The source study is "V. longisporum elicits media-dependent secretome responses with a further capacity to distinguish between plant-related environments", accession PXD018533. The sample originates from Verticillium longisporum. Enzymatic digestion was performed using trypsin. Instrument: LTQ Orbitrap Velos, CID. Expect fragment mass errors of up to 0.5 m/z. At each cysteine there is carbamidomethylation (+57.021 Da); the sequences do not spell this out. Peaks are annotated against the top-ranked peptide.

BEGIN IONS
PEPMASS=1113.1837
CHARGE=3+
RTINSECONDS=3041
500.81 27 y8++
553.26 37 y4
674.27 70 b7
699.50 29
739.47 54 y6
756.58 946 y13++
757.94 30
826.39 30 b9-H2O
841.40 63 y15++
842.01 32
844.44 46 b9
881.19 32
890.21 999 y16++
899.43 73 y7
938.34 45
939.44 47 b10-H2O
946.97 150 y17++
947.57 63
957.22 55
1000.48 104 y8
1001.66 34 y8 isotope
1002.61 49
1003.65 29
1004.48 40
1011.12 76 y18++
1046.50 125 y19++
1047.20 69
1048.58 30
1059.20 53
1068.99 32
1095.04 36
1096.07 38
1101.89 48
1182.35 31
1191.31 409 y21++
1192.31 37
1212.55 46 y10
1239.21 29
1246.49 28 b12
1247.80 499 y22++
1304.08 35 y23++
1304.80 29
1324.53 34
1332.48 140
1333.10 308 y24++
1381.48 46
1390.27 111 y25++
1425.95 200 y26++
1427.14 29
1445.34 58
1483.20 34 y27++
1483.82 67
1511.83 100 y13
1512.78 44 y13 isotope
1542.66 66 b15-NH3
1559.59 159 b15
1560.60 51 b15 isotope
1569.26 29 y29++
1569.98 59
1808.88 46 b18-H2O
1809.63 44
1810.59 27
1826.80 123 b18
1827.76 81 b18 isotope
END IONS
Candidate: LSGDDADGLLCEAQNPGLPSDVITCGESKYR
Chance of being right: 0.99
Calculated monoisotopic mass: 3336.5238 Da; Matched intensity: 80%; Measured neutral mass: 3336.529 Da; Residues the ladder does not order: L1-S2, G3-D4, C11-E12, G17-L18, P19-D21, V22-I23, G26-E27, S28-R31